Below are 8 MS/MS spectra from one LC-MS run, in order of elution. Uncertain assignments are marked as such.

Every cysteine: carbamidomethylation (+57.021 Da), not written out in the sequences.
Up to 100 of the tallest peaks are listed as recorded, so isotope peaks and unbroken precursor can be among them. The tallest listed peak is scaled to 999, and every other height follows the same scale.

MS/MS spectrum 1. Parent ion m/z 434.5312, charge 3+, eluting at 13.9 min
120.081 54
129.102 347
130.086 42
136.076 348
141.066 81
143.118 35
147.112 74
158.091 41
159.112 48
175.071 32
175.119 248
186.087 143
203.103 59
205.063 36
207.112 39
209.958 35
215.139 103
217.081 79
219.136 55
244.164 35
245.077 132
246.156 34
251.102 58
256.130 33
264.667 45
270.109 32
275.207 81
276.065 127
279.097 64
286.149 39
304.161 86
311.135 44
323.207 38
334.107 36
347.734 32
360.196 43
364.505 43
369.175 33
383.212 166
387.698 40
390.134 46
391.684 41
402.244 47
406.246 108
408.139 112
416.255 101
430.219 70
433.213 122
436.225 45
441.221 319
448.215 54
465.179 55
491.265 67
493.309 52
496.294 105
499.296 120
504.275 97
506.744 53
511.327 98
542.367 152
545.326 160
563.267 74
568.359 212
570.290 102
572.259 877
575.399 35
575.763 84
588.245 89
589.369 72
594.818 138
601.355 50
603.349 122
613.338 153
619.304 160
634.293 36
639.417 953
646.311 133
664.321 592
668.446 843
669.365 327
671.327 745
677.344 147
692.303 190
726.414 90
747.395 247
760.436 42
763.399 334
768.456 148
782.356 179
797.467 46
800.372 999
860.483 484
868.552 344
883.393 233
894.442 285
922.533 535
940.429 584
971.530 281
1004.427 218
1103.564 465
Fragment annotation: y1 147.112 | y2 275.207 | y3 406.246 | y6 763.399 | y7 894.442 | b2 279.097 | b3 408.139 | y1-H2O 129.102 | y1-NH3 130.086 | b3-H2O 390.134 | a2 251.102 | Y immonium 136.076
Top hit: YDEMVEEMKK
Confidence: 90%
Molecular formula: C55H88N12O20S2
Source protein: 14-3-3-like protein (P52908)
Organism: Chlamydomonas reinhardtii
Precursor neutral mass: 1300.572 Da

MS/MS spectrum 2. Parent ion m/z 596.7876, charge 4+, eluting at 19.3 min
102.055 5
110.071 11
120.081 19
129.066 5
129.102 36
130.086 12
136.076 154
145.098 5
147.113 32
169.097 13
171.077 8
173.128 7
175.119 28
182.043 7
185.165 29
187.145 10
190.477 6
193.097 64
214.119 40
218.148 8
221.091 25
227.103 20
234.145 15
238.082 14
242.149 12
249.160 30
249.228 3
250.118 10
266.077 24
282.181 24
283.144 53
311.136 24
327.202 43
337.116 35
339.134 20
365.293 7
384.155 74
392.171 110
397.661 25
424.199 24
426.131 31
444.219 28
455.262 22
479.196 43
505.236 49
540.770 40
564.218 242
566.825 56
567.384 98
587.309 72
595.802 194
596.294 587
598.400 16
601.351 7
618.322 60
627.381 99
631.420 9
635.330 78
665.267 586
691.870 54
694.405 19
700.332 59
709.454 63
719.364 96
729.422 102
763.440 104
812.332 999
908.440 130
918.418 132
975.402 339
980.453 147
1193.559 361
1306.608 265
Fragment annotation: y1 147.113 | y2 234.145 | y6 635.330 | y7 763.440 | y10²⁺ 540.770 | y12 1306.608 | b2 214.119 | b3 327.202 | y1-H2O 129.102 | y1-NH3 130.086 | E immonium 102.055 | Y immonium 136.076
Top hit: VNIVINYDM[Oxidation]PESDDKSKGESK
Confidence: 90%
Molecular formula: C100H162N26O39S
Source protein: RNA helicase (CHLRE_17g719000v5, A8JIJ1)
Organism: Chlamydomonas reinhardtii
Precursor neutral mass: 2383.121 Da

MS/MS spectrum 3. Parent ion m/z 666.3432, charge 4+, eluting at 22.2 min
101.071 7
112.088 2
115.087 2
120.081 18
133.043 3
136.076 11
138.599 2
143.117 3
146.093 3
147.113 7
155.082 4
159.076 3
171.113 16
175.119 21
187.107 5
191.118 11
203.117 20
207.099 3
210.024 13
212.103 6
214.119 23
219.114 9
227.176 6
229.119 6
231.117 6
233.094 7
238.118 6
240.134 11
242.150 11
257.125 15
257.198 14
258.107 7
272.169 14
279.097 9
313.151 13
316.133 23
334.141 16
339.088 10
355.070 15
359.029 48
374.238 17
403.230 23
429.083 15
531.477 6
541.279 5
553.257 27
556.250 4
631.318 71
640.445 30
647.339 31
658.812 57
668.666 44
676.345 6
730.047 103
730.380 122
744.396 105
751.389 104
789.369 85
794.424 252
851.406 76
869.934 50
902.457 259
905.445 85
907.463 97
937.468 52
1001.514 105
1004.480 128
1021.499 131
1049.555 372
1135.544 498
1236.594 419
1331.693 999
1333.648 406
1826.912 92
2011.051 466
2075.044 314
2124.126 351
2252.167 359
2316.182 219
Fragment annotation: y1 175.119 | y8 907.463 | y13²⁺ 744.396 | y18³⁺ 668.666 | y19 2075.044 | y20³⁺ 730.047 | b2 219.114 | b12 1331.693 | b21 2316.182 | y17-NH3²⁺ 937.468 | y19-CH4SO 2011.051 | y20-CH4SO 2124.126 | b16-NH3²⁺ 869.934 | b21-CH4SO 2252.167 | a2 191.118 | Q immonium 101.071 | R-NH3 immonium 112.088 | F immonium 120.081 | Y immonium 136.076 | y20³⁺ iso1 730.380
Top hit: FAQQLAIAM[Oxidation]ANRPPTERPYGSTAR
Confidence: 90%
Molecular formula: C115H184N36O35S
Source protein: Uncharacterized protein (CHLRE_06g278104v5, A0A2K3DNW8)
Organism: Chlamydomonas reinhardtii
Precursor neutral mass: 2661.344 Da

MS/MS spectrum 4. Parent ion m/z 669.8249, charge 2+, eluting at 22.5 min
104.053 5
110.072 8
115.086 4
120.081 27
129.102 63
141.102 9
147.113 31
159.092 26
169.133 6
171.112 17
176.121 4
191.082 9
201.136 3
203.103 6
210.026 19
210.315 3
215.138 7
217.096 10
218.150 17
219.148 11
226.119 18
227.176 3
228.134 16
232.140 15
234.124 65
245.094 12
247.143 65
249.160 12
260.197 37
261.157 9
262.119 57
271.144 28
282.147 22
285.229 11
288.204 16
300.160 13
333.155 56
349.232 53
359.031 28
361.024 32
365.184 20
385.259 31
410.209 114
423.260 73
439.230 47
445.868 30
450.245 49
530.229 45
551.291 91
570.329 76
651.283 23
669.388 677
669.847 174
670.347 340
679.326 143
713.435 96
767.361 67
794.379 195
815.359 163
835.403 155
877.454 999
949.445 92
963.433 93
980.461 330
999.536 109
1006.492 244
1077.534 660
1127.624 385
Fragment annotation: y3 439.230 | y7 877.454 | y8 1006.492 | y9 1077.534 | b2 262.119 | b3 333.155 | b2-NH3 245.094 | a2 234.124 | internal NL 228.134 | F immonium 120.081
Top hit: NFAEPNNLYTR
Confidence: 90%
Molecular formula: C59H87N17O19
Source protein: Intraflagellar transport protein 22 (FAP9, A8HME3)
Organism: Chlamydomonas reinhardtii
Precursor neutral mass: 1337.635 Da

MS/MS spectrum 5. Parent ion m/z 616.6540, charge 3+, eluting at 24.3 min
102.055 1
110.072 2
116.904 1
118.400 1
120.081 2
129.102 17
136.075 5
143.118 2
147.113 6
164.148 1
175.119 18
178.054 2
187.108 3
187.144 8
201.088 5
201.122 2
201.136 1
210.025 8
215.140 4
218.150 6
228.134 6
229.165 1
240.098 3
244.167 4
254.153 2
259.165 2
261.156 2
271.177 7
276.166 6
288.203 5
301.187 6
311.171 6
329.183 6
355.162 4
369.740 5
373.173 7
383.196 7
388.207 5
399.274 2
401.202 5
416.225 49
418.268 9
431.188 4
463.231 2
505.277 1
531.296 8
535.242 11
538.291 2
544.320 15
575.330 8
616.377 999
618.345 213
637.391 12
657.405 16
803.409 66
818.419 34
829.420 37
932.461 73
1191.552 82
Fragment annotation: y1 175.119 | y4 416.225 | y5 544.320 | y6 657.405 | y8 932.461 | b2 187.108 | b7 803.409 | b10 1191.552 | F immonium 120.081
Top hit: VSDRTPFICDLKPSGR
Confidence: 90%
Molecular formula: C79H130N24O25S
Source protein: dihydroxy-acid dehydratase (CHLRE_03g206600v5, A8IX80)
Organism: Chlamydomonas reinhardtii
Precursor neutral mass: 1846.940 Da

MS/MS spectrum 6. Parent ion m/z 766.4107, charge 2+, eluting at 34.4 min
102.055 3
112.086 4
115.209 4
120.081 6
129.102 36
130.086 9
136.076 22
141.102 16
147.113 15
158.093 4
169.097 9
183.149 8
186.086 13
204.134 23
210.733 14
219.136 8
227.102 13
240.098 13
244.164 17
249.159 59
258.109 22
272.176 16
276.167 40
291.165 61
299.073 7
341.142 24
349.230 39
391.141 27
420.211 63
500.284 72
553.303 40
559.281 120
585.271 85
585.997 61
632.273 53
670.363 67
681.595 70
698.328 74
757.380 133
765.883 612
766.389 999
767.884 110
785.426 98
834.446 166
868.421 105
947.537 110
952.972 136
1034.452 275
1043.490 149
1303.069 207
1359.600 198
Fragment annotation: y1 147.113 | y2 204.134 | y3 291.165 | y4 420.211 | y8 834.446 | y9 947.537 | b5 585.271 | y1-H2O 129.102 | y1-NH3 130.086 | E immonium 102.055 | Y immonium 136.076
Top hit: YGLNHITTLVESGK
Confidence: 90%
Molecular formula: C68H110N18O22
Source protein: 60S ribosomal protein L7a (CHLRE_12g529651v5, A0A2K3D4Q4)
Organism: Chlamydomonas reinhardtii
Precursor neutral mass: 1530.807 Da

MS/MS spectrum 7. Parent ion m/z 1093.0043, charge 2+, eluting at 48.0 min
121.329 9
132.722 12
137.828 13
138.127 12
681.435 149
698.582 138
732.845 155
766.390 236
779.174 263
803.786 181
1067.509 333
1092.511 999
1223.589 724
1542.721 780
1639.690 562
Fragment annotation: y7 766.390 | y10 1067.509 | y12 1223.589 | y15 1542.721
Top hit: GTPGGSWTSMGVVSDGSYGVQR
Confidence: 60%
Precursor neutral mass: 2183.994 Da

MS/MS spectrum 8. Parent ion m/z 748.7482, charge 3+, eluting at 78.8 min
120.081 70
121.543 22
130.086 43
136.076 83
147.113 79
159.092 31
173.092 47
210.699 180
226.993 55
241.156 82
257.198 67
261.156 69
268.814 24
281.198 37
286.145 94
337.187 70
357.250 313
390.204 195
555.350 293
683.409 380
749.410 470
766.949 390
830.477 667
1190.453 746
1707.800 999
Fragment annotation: y1 147.113 | y3 357.250 | y5 555.350 | y7 683.409 | y8 830.477 | y1-NH3 130.086 | F immonium 120.081 | Y immonium 136.076
Top hit: ANPAILDKITVDYFGAPTPLK
Confidence: 90%
Molecular formula: C105H166N24O30
Source protein: Ribosome-recycling factor, chloroplastic (CHLRE_03g156050v5, A0A2K3DW10)
Organism: Chlamydomonas reinhardtii
Precursor neutral mass: 2243.223 Da

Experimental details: The sample analysed here came from Chlamydomonas reinhardtii. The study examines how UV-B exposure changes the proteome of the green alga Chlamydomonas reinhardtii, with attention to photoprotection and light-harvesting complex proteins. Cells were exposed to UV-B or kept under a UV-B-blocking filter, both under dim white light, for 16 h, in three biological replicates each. The sample was digested using trypsin. Instrument: Q Exactive HF.